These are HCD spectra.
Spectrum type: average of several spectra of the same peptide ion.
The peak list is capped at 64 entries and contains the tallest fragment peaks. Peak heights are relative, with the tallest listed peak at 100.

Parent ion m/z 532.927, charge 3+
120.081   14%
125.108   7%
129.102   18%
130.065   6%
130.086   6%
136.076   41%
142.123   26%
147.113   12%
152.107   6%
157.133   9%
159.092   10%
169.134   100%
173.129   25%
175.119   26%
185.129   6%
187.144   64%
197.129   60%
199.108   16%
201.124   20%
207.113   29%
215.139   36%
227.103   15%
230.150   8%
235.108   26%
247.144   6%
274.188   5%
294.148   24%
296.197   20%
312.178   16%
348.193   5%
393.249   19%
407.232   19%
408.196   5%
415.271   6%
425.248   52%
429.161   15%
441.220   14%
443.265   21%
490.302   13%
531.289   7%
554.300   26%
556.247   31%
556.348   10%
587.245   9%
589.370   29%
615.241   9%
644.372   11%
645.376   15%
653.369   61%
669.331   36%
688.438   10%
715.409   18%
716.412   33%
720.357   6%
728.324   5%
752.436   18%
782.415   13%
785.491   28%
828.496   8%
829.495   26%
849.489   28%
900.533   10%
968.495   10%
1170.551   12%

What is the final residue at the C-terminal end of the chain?
Arginine, i.e. R.

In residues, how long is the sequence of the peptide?
Residues: 13.

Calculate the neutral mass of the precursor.
That works out to 1595.759 Da: (m/z − 1.00728) × 3.

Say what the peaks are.
175.119 -> y1+, 312.178 -> y2+, 441.220 -> y3+, 556.247 -> y4+, 669.331 -> y5+, 782.415 -> y6+, 968.495 -> y7+, 1170.551 -> y9+, 201.124 -> b2+, 173.129 -> a2+, 159.092 -> W immonium

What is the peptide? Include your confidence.
- LSPESDWLLDEHR, near certain, 99%

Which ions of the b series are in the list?
b2.